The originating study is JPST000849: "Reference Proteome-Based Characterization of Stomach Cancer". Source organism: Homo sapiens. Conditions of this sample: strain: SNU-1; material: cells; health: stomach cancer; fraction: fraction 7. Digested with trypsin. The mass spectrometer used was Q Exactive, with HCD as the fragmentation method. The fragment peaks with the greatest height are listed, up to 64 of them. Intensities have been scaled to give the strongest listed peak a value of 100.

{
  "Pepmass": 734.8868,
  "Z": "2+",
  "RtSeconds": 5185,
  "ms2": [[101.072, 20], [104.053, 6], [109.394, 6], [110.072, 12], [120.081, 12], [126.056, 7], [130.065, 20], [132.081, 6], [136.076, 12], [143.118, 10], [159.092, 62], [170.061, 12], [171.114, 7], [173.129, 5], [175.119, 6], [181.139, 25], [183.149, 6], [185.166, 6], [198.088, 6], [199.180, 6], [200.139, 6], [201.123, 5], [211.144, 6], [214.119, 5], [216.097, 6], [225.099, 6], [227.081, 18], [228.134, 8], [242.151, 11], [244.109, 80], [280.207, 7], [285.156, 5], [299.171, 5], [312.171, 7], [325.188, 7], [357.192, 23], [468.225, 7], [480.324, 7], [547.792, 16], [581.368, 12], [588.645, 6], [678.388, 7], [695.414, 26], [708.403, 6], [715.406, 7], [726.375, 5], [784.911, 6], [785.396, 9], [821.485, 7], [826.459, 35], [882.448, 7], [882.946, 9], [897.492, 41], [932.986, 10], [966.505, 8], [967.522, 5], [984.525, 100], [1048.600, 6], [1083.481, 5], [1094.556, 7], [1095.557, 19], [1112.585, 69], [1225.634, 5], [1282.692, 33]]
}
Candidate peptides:
  WGIQSAMNTSIVR[Label:13C(6)], 0.99
Modified residues: a heavy SILAC label on R13
Chemical formula: C57[13C]6H103N19O19S
Theoretical neutral mass: 1467.7600 Da
Mass error: -0.6 ppm
Bonds covered: 11 of 12
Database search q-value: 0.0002
Species: Homo sapiens
Precursor neutral mass: 1467.759 Da
Residues the ladder does not order: S10-I11
Marked peaks:
101.072 → imm(Q)
104.053 → imm(M)
143.118 → internal-GI-CO
159.092 → imm(W)
171.114 → internal-GI
173.129 → internal-SI-CO
181.139 → y1
198.088 → internal-QS-H2O
201.123 → internal-SI
216.097 → internal-QS
242.151 → internal-IQ
244.109 → b2
280.207 → y2
299.171 → internal-GIQ
357.192 → b3
468.225 → b4-NH3
480.324 → y4
547.792 → y10-H2O 2+
581.368 → y5
678.388 → y6-NH3
695.414 → y6
726.375 → p-NH3 2+
826.459 → y7
897.492 → y8
966.505 → y9-H2O
984.525 → y9
1095.557 → y10-NH3
1112.585 → y10
1282.692 → y12